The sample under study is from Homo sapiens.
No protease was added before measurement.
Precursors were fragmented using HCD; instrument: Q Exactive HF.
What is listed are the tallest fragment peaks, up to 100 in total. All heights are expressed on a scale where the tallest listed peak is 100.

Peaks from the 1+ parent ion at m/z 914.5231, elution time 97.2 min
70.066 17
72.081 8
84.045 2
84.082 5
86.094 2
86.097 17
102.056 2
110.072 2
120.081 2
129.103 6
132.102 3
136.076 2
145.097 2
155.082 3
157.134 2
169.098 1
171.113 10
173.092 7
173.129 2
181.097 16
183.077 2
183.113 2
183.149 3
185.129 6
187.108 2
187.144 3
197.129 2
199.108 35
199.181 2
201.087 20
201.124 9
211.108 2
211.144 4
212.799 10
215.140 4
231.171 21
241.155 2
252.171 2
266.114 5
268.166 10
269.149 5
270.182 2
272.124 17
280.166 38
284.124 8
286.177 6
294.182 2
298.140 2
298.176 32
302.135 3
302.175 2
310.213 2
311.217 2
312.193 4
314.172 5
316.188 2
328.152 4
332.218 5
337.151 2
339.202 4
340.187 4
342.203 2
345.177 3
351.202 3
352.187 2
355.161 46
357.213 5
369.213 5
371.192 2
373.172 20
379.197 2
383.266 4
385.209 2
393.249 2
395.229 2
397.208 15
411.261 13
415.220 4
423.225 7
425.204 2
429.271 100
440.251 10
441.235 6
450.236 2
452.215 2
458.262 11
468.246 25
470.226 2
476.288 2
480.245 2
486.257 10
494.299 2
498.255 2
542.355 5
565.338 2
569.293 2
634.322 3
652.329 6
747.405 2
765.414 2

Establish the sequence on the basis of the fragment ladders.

Taking the precursor at m/z 914.5231 with its charge of 1+, we get a neutral mass of 913.516 Da.

The y series goes from the C-terminus, and its starting value is water plus a proton (19.018):
y1 132.102: +113.084 = L/I
y2 231.171: +99.069 = V
y3 332.218: +101.047 = T
y4 429.271: +97.053 = P
y5 542.355: +113.084 = L/I
MH+ exceeds the last y ion by 372.17, corresponding to possibly W + W

b series read N-terminus first; origin at a proton (1.007):
b2 201.087: +200.080 = tentatively A + E, or C + P, order unknown
b3 272.124: +71.037 = A
b4 373.172: +101.048 = T
b5 486.257: +113.085 = L/I

These steps get as far as [gap 200.080]ATLPTVL, leaving the gaps open. Each L may be isoleucine.

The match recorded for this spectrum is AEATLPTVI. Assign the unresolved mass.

200.080 = AE (calculated 200.080)
The peptide's calculated mass is 913.512 Da.

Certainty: secure
Peaks accounted for: 429.271 y(4) | 355.161 b(4)-H2O | 280.166 PTV-H2O internal | 199.108 PT internal | 298.176 PTV internal | 468.246 b(5)-H2O | 231.171 y(2) | 373.172 b(4) | 201.087 b(2) | 70.066 imm. P | 272.124 b(3) | 86.097 imm. L/I | 181.097 PT-H2O internal | 411.261 y(4)-H2O | 458.262 a(5) | 268.166 ATL-H2O internal | 486.257 b(5) | 171.113 PT-CO internal | 201.124 TV internal | 72.081 imm. V | 284.124 EAT-H2O internal | 173.092 a(2) | 286.177 ATL internal | 542.355 y(5) | 332.218 y(3) | 211.144 LP internal | 415.220 EATL internal | 215.140 TL internal | 312.193 TLP internal | 345.177 a(4) | 302.135 EAT internal | 183.149 LP-CO internal | 187.144 TL-CO internal | 132.102 y(1) | 197.129 TL-H2O internal | 173.129 TV-CO internal | 84.045 imm. E-H2O | 765.414 b(8)-H2O | 183.113 TV-H2O internal | 294.182 TLP-H2O internal | 102.056 imm. E